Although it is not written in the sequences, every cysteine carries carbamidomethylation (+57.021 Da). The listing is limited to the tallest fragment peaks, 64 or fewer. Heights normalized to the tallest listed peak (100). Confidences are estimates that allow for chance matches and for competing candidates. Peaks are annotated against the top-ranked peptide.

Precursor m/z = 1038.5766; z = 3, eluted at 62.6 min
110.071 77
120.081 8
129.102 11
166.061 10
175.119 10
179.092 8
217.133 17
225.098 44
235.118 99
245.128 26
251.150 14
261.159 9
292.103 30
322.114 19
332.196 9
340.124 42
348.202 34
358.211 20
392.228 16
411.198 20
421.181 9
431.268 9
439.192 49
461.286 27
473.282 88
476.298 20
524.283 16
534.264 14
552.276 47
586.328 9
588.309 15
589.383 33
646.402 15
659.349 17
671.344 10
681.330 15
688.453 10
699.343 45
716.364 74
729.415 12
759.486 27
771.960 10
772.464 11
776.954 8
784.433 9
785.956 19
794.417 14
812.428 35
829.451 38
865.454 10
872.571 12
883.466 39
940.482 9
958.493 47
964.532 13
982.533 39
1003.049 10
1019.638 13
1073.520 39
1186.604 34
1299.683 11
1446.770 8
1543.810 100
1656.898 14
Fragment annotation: y1 +R (175.119); y4 +VQA (473.282); y5 +D (588.309); y6 +A (659.349); y7 +G (716.364); y8 +I (829.451); y9 +E (958.493); y10 +D (1073.520); y11 +L (1186.604); y12 +I (1299.683); y14 +PF (1543.810); y15 +I (1656.898); b2 +HS (225.098); b3 +D (340.124); b4 +V (439.192); b5 +L (552.276); b6 +F (699.343); b7 +L (812.428); b8 +A (883.466); b9 +V (982.533); b13²⁺ (729.415); b14²⁺ +I (785.956); y9-H2O (940.482); b3-H2O (322.114); b4-H2O (421.181); b5-H2O (534.264); b6-H2O (681.330); b7-H2O (794.417); b8-H2O (865.454); b14-H2O²⁺ (776.954); a4 (411.198); a5 (524.283); a7 (784.433); internal PF-CO (217.133); internal PH (235.118); internal PF (245.128); internal HI (251.150); internal LF (261.159); internal FLA (332.196); internal PHI (348.202); internal IPF (358.211); internal PHII (461.286); internal KPHI (476.298); Imm-H (110.071); Imm-F (120.081)
Top candidate: HSDVLFLAVKPHIIPFILDEIGADVQAR
How sure: high, 99%
Modified residues: none
Calculated mass: 3112.7073 Da
Precursor error: +0.2 ppm
Share of listed intensity explained: 84%
Protein's organism: Homo sapiens
Precursor neutral mass: 3112.708 Da

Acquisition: Origin (species): Homo sapiens. Protein digestion was performed with trypsin. Spectra were acquired by HCD fragmentation.